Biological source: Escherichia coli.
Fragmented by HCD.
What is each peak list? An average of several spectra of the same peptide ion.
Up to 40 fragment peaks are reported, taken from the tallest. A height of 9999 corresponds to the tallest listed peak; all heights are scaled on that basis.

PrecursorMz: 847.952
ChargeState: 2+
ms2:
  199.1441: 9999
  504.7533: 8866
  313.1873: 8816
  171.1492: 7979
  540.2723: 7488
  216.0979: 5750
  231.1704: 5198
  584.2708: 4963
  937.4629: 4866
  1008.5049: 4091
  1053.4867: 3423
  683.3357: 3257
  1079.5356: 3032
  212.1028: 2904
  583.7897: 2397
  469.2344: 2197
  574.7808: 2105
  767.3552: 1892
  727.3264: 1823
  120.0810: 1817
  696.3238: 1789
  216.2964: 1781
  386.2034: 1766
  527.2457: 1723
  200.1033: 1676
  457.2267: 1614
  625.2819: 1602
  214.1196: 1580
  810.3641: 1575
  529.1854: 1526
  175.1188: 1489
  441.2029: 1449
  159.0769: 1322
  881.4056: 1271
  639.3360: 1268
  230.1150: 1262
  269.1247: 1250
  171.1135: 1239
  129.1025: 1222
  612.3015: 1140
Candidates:
1. VVNPSDDPIAASQAVVL, 99%
Formula: C74H123N19O26
Intensity explained: 46%
Bonds covered: 8 of 16
Fragment assignments: b2 199.1441; b3 313.1873; a2 171.1492; y2 231.1704; b9 937.4629; b10 1008.5049; b11 1079.5356; internal-AAS-H2O 212.1028; b7 727.3264; internal-SQAV 386.2034; internal-PSDDPI 625.2819; internal-DDPI 441.2029; internal-AAS 230.1150; b6 612.3015